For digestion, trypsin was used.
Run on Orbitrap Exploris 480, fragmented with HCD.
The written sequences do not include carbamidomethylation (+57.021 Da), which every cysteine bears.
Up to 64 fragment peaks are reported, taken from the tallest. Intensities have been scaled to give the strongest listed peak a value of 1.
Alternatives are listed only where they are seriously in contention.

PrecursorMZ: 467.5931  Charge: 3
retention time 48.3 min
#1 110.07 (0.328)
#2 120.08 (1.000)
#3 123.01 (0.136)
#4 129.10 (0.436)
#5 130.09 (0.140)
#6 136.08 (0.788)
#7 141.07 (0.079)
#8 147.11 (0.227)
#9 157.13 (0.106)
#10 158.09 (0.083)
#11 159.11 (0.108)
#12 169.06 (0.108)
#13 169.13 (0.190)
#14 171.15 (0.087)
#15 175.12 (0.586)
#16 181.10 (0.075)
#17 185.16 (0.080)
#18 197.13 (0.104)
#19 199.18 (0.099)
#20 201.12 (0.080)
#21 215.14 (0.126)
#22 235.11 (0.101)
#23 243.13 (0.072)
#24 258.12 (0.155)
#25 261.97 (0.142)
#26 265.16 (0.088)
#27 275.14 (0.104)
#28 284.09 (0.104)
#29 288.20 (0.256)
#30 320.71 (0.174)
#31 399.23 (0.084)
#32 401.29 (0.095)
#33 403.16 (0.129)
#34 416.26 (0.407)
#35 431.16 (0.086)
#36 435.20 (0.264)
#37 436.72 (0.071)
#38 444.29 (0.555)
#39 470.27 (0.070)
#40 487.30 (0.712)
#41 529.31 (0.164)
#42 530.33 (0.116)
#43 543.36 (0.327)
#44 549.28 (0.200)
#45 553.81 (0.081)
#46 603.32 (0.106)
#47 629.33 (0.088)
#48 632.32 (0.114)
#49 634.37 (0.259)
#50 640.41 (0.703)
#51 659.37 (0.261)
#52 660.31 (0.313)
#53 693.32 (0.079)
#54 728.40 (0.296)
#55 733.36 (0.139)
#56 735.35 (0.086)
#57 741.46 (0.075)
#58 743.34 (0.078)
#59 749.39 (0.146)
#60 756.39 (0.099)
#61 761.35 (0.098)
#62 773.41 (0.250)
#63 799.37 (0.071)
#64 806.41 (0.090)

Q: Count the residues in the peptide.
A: A total of 12 residues.

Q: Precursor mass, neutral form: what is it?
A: Result 1399.757 Da; calc: (m/z − 1.00728) × 3.

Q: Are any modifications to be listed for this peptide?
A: The answer is no.

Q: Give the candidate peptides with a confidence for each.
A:
- YRDPQTPVGIVR (99%)

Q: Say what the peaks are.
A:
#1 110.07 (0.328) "?"
#2 120.08 (1.000) "?"
#3 123.01 (0.136) "?"
#4 129.10 (0.436) "?"
#5 130.09 (0.140) "?"
#6 136.08 (0.788) "immonium Y"
#7 141.07 (0.079) "?"
#8 147.11 (0.227) "?"
#9 157.13 (0.106) "?"
#10 158.09 (0.083) "y1-NH3"
#11 159.11 (0.108) "?"
#12 169.06 (0.108) "?"
#13 169.13 (0.190) "?"
#14 171.15 (0.087) "?"
#15 175.12 (0.586) "y1"
#16 181.10 (0.075) "?"
#17 185.16 (0.080) "?"
#18 197.13 (0.104) "?"
#19 199.18 (0.099) "?"
#20 201.12 (0.080) "?"
#21 215.14 (0.126) "?"
#22 235.11 (0.101) "?"
#23 243.13 (0.072) "?"
#24 258.12 (0.155) "?"
#25 261.97 (0.142) "?"
#26 265.16 (0.088) "?"
#27 275.14 (0.104) "?"
#28 284.09 (0.104) "?"
#29 288.20 (0.256) "?"
#30 320.71 (0.174) "y6^2"
#31 399.23 (0.084) "?"
#32 401.29 (0.095) "?"
#33 403.16 (0.129) "?"
#34 416.26 (0.407) "?"
#35 431.16 (0.086) "?"
#36 435.20 (0.264) "b3"
#37 436.72 (0.071) "?"
#38 444.29 (0.555) "y4"
#39 470.27 (0.070) "?"
#40 487.30 (0.712) "?"
#41 529.31 (0.164) "?"
#42 530.33 (0.116) "?"
#43 543.36 (0.327) "y5"
#44 549.28 (0.200) "?"
#45 553.81 (0.081) "?"
#46 603.32 (0.106) "?"
#47 629.33 (0.088) "?"
#48 632.32 (0.114) "a5"
#49 634.37 (0.259) "?"
#50 640.41 (0.703) "y6"
#51 659.37 (0.261) "?"
#52 660.31 (0.313) "b5"
#53 693.32 (0.079) "?"
#54 728.40 (0.296) "?"
#55 733.36 (0.139) "a6"
#56 735.35 (0.086) "?"
#57 741.46 (0.075) "y7"
#58 743.34 (0.078) "b6-H2O"
#59 749.39 (0.146) "?"
#60 756.39 (0.099) "?"
#61 761.35 (0.098) "b6"
#62 773.41 (0.250) "?"
#63 799.37 (0.071) "?"
#64 806.41 (0.090) "?"

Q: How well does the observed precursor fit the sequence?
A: A theoretical m/z of 467.5930 puts the error at +0.2 ppm.